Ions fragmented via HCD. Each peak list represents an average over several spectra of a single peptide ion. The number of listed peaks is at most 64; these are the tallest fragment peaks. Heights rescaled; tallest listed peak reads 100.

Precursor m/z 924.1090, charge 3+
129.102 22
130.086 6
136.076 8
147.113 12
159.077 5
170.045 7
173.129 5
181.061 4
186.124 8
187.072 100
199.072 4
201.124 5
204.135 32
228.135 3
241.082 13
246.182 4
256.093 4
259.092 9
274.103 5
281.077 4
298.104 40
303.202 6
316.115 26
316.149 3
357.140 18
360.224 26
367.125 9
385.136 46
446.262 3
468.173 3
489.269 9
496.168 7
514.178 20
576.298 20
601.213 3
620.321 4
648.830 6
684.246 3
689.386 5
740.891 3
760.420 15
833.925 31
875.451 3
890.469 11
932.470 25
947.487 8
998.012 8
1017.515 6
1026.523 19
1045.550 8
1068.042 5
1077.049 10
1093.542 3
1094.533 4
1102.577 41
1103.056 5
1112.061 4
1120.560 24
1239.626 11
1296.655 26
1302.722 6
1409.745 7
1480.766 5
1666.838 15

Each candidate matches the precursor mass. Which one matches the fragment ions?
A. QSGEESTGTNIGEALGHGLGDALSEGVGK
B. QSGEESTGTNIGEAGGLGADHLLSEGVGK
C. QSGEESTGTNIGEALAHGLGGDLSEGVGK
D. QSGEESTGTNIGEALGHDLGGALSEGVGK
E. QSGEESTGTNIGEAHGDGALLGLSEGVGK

Answer A: QSGEESTGTNIGEALGHGLGDALSEGVGK. Per candidate, the matched b and y ions number 27 for A, 18 for B, 20 for C, 24 for D and 18 for E.

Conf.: 0.99
Matched peaks: y1 (147.11), y2 (204.14), y3 (303.20), y4 (360.22), y5 (489.27), y6 (576.30), y7 (689.39), y8 (760.42), y9 (875.45), y10 (932.47), y11 (1045.55), y12 (1102.58), y13 (1239.63), y13++ (620.32), y14 (1296.66), y14++ (648.83), y15 (1409.75), y16 (1480.77), y16++ (740.89), y18 (1666.84), y18++ (833.93), y19++ (890.47), y20++ (947.49), y21++ (998.01), y22++ (1026.52), y23++ (1077.05), y24++ (1120.56), y1-H2O (129.10), y1-NH3 (130.09), y2-H2O (186.12), y22-H2O++ (1017.52), y23-H2O++ (1068.04), y24-NH3++ (1112.06), b2-NH3 (199.07), b3-NH3 (256.09), b4-NH3 (385.14), b5-NH3 (514.18), b6-NH3 (601.21), int. TG (159.08), int. LS-CO (173.13), int. GE (187.07), int. LS (201.12), int. NI (228.14), int. EE-H2O (241.08), int. EE (259.09), int. SGE (274.10), int. GEE-H2O (298.10), int. GEE (316.12)